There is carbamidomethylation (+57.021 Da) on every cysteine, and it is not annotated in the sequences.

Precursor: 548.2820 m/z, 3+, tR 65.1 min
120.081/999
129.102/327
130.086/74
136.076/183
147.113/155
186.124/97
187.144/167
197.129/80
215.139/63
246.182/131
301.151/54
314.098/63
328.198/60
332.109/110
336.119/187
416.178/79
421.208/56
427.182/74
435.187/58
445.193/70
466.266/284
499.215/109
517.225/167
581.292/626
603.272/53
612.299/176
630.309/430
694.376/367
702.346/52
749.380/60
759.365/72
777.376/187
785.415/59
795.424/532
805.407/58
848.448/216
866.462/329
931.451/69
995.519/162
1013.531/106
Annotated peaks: 120.081 [Imm-F], 129.102 [y1-H2O], 130.086 [y1-NH3], 136.076 [Imm-Y], 147.113 [y1], 186.124 [b2], 187.144 [internal TL-CO], 197.129 [internal TL-H2O], 215.139 [internal TL], 246.182 [y2], 301.151 [b3], 314.098 [internal DDT-H2O], 332.109 [internal DDT], 336.119 [internal DGY], 416.178 [b4], 435.187 [internal DGYV], 445.193 [internal DDTL], 466.266 [y4], 499.215 [b5-H2O], 517.225 [b5], 581.292 [y5], 612.299 [b6-H2O], 630.309 [b6], 694.376 [y6], 749.380 [a7], 759.365 [b7-H2O], 777.376 [b7], 795.424 [y7], 848.448 [y8-H2O], 866.462 [y8], 931.451 [b9-H2O], 995.519 [y9-H2O], 1013.531 [y9]
Peptide: GKDDTLFATIDGYVK (prob. 0.99)
Elemental formula: C74H115N17O25 | Mass error: -0.5 ppm | Precursor neutral mass: 1641.824 Da | Residues whose order the peaks leave open: G1-K2, G12-Y13

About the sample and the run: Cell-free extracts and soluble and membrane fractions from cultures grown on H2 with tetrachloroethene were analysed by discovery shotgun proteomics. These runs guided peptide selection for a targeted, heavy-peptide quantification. The digest was prepared with trypsin. Note that the instrument was Orbitrap Exploris 480.